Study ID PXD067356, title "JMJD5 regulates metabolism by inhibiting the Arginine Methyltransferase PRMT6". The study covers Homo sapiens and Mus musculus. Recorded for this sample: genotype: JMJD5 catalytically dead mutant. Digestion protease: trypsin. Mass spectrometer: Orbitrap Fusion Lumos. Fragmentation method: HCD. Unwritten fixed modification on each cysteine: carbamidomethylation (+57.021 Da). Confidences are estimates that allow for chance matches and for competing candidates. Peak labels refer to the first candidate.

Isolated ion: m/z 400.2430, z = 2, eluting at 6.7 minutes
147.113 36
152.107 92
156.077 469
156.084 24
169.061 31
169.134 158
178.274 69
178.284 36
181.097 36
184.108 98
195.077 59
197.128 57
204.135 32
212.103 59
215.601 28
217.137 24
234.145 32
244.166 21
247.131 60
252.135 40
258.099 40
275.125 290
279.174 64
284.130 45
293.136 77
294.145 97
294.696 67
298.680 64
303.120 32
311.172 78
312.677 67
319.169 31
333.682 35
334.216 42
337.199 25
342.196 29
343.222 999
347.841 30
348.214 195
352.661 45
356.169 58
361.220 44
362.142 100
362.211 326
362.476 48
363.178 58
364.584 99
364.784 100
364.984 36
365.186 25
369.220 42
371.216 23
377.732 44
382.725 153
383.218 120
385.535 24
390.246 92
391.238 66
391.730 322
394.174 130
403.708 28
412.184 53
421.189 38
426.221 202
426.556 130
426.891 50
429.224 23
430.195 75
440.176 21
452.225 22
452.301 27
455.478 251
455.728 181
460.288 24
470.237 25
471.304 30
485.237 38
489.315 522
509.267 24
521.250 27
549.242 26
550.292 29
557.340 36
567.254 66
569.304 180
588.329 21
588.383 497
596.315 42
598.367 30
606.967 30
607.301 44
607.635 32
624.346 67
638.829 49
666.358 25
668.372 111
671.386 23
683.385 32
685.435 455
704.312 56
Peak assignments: 147.113 y1 +K, 234.145 y2 +S, 390.246 y3 +R, 489.315 y4 +V, 588.383 y5 +V, 294.696 y5^2, 685.435 y6 +P, 343.222 y6^2, 212.103 b2 +NP, 311.172 b3 +V, 471.304 y4-H2O, 334.216 y6-H2O^2, 195.077 b2-NH3, 294.145 b3-NH3, 184.108 a2, 391.238 parent-H2O^2, 391.730 parent-NH3^2, 452.301 int PVVR
Putative peptide: NPVVRSK [confident, 99%]
Mods: none
Formula: C34H62N12O10
Calculated monoisotopic mass: 798.4712 Da
Precursor error: +0.3 ppm
Intensity explained: 38%
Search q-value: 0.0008
Neutral mass: 798.471 Da
Residues whose order the peaks leave open: none